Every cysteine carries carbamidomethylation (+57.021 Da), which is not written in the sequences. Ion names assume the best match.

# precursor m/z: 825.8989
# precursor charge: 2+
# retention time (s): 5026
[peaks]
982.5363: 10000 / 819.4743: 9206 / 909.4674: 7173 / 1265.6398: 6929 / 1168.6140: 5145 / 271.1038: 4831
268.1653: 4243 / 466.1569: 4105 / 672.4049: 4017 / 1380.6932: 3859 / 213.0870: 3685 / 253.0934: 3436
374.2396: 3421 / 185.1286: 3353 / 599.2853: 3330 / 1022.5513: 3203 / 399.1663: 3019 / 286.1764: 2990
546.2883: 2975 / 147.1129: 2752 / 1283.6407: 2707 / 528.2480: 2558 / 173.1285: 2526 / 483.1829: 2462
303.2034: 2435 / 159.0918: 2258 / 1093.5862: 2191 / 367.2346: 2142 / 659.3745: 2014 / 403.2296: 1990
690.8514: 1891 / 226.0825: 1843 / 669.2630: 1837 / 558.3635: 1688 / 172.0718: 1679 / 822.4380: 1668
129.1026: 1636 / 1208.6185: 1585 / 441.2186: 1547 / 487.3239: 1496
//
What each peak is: y1 +K 147.1129; y3 +GV 303.2034; y4 +A 374.2396; y5 +L 487.3239; y6 +A 558.3635; y7 +N 672.4049; y8 +F 819.4743; y9 +Y 982.5363; y10 +W 1168.6140; y11 +D 1283.6407; y12 +P 1380.6932; y12++ 690.8514; b3 +(fo)-AGN 271.1038; b5 +PD 483.1829; b6 +W 669.2630; y1-H2O 129.1026; y3-NH3 286.1764; y11-H2O 1265.6398; b3-H2O 253.0934; b5-NH3 466.1569; int(GN) 172.0718; int(AL) 185.1286; int(PD) 213.0870; int(PDW) 399.1663; imm. W 159.0918
Ranked matches: {"(fo)-AGNPDWYFNALAGVK": "80%"}
Measured neutral mass: 1649.783 Da

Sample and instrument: The material is from Segatella baroniae B14. Sample conditions: strain: B14; material: cells; medium: M2-B. For digestion, trypsin was used. Instrument: Q Exactive HF, HCD.